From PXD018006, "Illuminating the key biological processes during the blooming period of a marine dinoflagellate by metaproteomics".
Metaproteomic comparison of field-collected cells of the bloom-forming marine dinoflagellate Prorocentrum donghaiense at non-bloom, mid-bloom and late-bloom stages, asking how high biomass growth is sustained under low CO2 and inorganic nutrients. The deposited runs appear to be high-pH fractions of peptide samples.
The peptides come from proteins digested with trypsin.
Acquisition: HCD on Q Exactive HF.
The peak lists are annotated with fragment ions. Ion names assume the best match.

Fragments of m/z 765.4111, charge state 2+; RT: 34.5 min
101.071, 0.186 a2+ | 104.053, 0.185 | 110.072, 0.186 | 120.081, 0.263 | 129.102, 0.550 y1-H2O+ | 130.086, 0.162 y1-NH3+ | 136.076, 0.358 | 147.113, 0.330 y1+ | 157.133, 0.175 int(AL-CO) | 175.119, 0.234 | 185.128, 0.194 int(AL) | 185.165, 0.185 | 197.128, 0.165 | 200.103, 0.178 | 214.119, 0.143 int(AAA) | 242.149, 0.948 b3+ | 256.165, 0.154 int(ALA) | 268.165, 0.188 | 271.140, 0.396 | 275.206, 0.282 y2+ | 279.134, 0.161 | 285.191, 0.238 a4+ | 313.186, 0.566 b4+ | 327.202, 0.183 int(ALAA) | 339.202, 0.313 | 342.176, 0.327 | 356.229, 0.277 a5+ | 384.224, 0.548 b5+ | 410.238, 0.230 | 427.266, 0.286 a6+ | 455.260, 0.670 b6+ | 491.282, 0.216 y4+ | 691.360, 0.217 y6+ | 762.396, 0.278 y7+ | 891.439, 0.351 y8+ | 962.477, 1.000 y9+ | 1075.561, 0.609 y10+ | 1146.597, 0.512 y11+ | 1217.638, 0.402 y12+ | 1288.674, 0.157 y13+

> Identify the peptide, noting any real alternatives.
GALAAAIAEAAETDKK [0.99]

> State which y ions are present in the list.
y1, y2, y4, y6, y7, y8, y9, y10, y11, y12 and y13.

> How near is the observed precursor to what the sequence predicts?
The m/z should be 765.4121 in theory, so the error is -1.3 ppm.